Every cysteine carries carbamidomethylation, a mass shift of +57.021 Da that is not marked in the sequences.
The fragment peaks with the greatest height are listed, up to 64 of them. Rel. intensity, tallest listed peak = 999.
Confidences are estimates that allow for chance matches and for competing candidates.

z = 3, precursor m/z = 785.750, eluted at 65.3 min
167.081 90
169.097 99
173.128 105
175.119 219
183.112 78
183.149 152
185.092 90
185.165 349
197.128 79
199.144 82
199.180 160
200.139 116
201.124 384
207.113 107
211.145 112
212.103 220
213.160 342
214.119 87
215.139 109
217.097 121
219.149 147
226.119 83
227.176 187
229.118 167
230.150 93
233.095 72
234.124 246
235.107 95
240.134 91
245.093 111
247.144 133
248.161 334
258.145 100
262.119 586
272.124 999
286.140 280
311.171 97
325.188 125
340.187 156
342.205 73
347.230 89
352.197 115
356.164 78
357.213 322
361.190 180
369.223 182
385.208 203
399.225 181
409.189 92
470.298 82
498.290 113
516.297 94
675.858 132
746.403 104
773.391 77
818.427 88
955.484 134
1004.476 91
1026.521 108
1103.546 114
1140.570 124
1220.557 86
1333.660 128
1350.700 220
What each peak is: 248.161 (y2 +TK) | 347.230 (y3 +V) | 818.427 (y7) | 955.484 (y8 +H) | 1026.521 (y9 +A) | 1140.570 (y10 +N) | 1350.700 (y12 +PL) | 675.858 (y12++) | 272.124 (b3 +VGD) | 385.208 (b4 +I) | 498.290 (b5 +L) | 230.150 (y2-H2O) | 357.213 (a4) | 470.298 (a5) | 286.140 (int GDI) | 325.188 (int PLN) | 342.205 (int DIL) | 361.190 (int VFN) | 399.225 (int GDIL) | 409.189 (int FNF)
ID: VGDILVFNFPLNAHNVEEVTK, 99%
Formula: C108H167N27O32; Theoretical neutral mass: 2354.2270 Da; Share of listed intensity explained: 38%; Backbone bonds with an ion: 10 of 20; Stretches of unproven order: V1-D3, V6-F9, P10-L11, N15-E18, T20-K21

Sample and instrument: Proteins were cut into peptides with trypsin. The spectra were recorded with HCD fragmentation.